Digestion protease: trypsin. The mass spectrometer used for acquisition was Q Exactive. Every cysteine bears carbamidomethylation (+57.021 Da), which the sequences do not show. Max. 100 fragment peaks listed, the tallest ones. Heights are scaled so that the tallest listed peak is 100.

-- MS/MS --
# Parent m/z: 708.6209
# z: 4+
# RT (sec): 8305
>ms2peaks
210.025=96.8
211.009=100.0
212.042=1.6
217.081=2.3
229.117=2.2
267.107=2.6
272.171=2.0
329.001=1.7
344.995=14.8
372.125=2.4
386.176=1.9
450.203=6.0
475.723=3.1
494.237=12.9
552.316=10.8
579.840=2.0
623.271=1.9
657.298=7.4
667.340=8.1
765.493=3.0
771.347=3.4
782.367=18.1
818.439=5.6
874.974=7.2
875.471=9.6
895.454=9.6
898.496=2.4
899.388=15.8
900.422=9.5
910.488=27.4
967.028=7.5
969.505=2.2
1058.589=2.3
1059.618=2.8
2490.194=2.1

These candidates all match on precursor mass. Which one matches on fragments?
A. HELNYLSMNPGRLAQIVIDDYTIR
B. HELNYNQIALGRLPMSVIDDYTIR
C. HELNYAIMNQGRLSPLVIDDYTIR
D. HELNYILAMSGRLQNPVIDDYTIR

B

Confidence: almost certain
Annotated peaks: {"267.107": "b2", "386.176": "b6^2+", "450.203": "b7^2+", "494.237": "b4", "552.316": "y4", "657.298": "b5", "667.340": "y5", "771.347": "b6", "782.367": "y6", "818.439": "y14^2+", "874.974": "y15^2+", "875.471": "y15^2+ isotope", "895.454": "y7", "899.388": "b7", "910.488": "y16^2+", "967.028": "y17^2+"}